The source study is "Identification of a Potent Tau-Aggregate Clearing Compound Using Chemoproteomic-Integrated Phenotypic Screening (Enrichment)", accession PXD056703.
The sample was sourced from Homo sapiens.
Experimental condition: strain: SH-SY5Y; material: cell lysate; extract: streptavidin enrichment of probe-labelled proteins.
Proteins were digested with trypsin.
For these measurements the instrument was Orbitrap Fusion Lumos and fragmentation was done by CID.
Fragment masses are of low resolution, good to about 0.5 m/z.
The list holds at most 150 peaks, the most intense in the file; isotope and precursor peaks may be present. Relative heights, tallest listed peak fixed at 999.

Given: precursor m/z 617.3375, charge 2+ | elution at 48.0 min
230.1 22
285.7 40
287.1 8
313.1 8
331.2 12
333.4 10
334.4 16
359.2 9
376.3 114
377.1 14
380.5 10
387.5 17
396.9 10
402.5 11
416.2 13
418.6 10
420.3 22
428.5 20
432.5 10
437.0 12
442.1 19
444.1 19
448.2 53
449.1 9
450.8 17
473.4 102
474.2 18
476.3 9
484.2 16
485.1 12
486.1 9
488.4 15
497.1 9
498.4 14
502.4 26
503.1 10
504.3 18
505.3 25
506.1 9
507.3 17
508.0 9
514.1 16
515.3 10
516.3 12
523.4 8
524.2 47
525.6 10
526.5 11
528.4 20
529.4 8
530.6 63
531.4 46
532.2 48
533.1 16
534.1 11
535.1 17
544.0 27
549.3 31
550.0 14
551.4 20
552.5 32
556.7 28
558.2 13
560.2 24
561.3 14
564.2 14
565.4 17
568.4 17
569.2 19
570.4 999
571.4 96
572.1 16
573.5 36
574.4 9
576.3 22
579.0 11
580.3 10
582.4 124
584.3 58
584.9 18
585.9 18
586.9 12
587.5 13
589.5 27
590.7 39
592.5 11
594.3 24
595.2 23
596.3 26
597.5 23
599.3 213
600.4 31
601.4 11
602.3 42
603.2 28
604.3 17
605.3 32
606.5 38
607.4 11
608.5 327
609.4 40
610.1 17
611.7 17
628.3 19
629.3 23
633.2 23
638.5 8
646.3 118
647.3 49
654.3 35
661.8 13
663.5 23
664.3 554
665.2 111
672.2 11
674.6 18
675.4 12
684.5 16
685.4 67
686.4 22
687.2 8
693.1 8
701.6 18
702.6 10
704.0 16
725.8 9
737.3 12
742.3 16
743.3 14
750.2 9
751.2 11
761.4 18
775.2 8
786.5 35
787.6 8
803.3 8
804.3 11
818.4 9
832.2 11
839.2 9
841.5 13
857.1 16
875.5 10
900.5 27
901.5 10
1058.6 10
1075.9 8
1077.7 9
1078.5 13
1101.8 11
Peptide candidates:
1. YGINTDPPK(tmt) (high)
Elemental formula: C53[13C]4H89N12[15N]O17
Calculated mass: 1232.6604 Da
Precursor mass error: +0.0 ppm
Bonds covered: 6 of 8
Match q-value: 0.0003
Protein match: Splicing factor 3B subunit 6 (SF3B6, Q9Y3B4)
Location: 117-125
Species: Homo sapiens
Residues the ladder does not order: Y1-I3
Fragment ions: 376.3 y1, 377.1 y1 isotope, 420.3 a4, 448.2 b4, 449.1 b4 isotope, 473.4 y2, 474.2 y2 isotope, 532.2 b5-NH3, 533.1 b5-NH3 isotope, 549.3 b5, 552.5 y3-H2O, 570.4 y3, 571.4 y3 isotope, 608.5 precursor-H2O(2+), 646.3 b6-H2O, 664.3 b6, 665.2 b6 isotope, 685.4 y4, 686.4 y4 isotope, 786.5 y5, 787.6 y5 isotope, 900.5 y6, 901.5 y6 isotope